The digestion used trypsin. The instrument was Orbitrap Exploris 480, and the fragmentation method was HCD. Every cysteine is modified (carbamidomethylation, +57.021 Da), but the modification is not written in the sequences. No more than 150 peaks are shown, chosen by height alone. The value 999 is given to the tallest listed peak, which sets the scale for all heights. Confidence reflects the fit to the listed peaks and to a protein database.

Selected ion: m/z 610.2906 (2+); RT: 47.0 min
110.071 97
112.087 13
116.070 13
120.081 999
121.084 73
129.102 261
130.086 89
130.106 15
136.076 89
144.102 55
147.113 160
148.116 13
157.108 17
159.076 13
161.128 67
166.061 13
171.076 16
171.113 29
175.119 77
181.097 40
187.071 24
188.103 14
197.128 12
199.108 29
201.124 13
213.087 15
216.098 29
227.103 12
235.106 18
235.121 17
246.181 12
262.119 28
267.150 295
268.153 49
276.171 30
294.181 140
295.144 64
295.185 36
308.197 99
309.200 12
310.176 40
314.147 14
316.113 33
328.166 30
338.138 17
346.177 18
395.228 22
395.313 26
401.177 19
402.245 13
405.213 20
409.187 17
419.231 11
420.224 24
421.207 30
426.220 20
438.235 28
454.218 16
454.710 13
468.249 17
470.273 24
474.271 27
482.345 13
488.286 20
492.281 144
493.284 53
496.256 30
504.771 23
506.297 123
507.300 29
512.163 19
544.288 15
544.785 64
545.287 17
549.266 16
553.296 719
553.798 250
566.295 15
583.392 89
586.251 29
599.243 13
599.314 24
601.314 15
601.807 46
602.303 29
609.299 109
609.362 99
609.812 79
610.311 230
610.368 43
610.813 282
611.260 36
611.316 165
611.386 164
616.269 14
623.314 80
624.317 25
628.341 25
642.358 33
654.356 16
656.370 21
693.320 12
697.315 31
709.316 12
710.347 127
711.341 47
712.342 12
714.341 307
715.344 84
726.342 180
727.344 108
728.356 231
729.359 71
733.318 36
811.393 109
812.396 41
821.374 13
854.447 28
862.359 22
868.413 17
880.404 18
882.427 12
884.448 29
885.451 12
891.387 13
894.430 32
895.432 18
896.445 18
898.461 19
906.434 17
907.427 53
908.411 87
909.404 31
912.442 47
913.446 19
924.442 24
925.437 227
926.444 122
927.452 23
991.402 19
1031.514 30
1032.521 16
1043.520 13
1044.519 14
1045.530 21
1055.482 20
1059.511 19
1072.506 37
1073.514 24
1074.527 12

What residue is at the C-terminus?
Lysine, i.e. K.

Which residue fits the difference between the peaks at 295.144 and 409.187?
The interval measures 114.043 and matches asparagine (N), residue mass 114.043.

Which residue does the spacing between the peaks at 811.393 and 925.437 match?
Here the gap is 114.044, a match for asparagine (N) with its residue mass of 114.043.

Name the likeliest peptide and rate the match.
FFNTSGQQYK
Certainty: 0.99

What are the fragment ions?
120.081,imm F
121.084,imm F 13C
129.102,y1-H2O
130.086,y1-NH3
130.106,y1-H2O 13C
136.076,imm Y
147.113,y1
148.116,y1 13C
267.150,a2
268.153,a2 13C
295.144,b2
310.176,y2
314.147,internal-GQQ
401.177,internal-SGQQ
409.187,b3
420.224,y3-H2O
421.207,y3-NH3
438.235,y3
454.218,y8-H2O^2+
454.710,y8-NH3^2+
549.266,y4-NH3
566.295,y4
623.314,y5
624.317,y5 13C
693.320,y6-NH3
710.347,y6
811.393,y7
812.396,y7 13C
907.427,y8-H2O
908.411,y8-NH3
925.437,y8
926.444,y8 13C
927.452,y8 13C2
1055.482,y9-NH3
1072.506,y9
1073.514,y9 13C

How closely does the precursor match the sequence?
Taking 610.2907 as the calculated m/z, the error equals -0.2 ppm.

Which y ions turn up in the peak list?
y1, y2, y3, y4, y5, y6, y7, y8 and y9.

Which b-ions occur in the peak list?
b2 and b3.

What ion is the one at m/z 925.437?
That's y8 at m/z 925.437, in other words the last 8 residues (NTSGQQYK), charge 1+.